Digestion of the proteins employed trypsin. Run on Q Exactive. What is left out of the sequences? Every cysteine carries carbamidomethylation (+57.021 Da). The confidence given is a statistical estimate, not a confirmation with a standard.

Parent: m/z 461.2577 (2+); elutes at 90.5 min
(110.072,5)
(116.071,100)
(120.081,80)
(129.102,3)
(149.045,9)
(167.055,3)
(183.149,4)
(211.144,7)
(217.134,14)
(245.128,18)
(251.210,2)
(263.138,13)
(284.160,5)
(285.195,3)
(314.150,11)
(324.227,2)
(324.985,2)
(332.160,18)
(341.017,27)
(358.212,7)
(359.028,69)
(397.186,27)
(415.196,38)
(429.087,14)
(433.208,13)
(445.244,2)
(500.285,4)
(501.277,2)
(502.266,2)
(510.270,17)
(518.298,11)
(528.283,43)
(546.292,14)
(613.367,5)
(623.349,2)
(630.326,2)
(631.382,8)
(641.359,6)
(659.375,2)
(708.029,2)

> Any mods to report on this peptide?
No reportable modification.

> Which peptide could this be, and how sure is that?
IPFSTIFP
Assignment confidence: 0.99

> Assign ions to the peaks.
116.071	y1
263.138	y2
211.144	b2
358.212	b3
445.244	b4
546.292	b5
659.375	b6
245.128	y2-18
528.283	b5-18
641.359	b6-18
183.149	a2
518.298	a5
631.382	a6
314.150	internal PFS-18
332.160	internal PFS
433.208	internal PFST
120.081	imm(F)

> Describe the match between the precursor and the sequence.
Theory gives m/z 461.2577; the error is then +0.1 ppm.

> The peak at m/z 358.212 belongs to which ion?
The annotation at m/z 358.212 is b3, which stands for the first 3 residues (IPF), charge 1+.

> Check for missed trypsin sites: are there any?
Zero missed sites.

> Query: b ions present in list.
b2, b3, b4, b5 and b6.